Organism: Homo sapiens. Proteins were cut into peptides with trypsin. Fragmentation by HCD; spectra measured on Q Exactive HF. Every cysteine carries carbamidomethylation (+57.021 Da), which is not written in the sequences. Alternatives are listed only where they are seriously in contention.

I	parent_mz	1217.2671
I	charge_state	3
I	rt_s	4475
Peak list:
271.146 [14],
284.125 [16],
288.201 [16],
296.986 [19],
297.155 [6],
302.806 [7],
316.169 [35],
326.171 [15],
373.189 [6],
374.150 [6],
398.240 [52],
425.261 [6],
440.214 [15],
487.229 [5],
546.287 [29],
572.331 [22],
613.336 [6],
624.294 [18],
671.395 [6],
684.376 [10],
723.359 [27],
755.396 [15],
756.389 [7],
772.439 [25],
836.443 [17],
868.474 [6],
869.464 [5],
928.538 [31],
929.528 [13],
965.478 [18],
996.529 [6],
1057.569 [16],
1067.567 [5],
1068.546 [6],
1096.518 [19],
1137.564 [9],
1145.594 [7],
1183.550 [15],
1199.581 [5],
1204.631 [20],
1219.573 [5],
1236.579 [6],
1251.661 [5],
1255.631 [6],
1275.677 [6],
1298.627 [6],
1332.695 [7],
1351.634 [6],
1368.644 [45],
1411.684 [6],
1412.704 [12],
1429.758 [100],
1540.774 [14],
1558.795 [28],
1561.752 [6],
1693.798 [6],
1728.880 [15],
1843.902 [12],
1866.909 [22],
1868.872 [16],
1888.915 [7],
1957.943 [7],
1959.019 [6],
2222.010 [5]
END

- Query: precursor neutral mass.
  3648.779 Da; that is (m/z − 1.00728) times 3.

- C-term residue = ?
  The residue is arginine (R).

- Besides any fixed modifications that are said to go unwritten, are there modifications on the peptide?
  The answer is no.

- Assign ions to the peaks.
  * 288.201 = y2+ +IR
* 425.261 = y3+ +H
* 572.331 = y4+ +F
* 671.395 = y5+ +V
* 772.439 = y6+ +T
* 928.538 = y8+ +GV
* 1057.569 = y9+ +E
* 1204.631 = y10+ +F
* 1275.677 = y11+ +A
* 1332.695 = y12+ +G
* 1429.758 = y13+ +P
* 1558.795 = y14+ +E
* 1728.880 = y16+ +GI
* 374.150 = b4+
* 487.229 = b5+ +L
* 624.294 = b6+ +H
* 723.359 = b7+ +V
* 836.443 = b8+ +L
* 965.478 = b9+ +E
* 1096.518 = b10+ +M
* 1183.550 = b11+ +S
* 1368.644 = b13+ +AN
* 1693.798 = b16+ +PLD
* 1412.704 = y13-NH3+
* 1540.774 = y14-H2O+
* 1236.579 = b12-H2O+
* 1351.634 = b13-NH3+
* 1561.752 = b15-NH3+
* 284.125 = int(EPG)
* 326.171 = int(PLD)
* 440.214 = int(NPLD)

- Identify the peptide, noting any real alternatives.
  GMNALHVLEMSANPLDNNGIEPGAFEGVTVFHIR
Conf.: 99%
Also possible: -

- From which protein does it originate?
  Asporin (ASPN, Q9BXN1), residues 193 to 226.

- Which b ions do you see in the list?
  b4, b5, b6, b7, b8, b9, b10, b11, b13 and b16.

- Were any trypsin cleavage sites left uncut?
  No.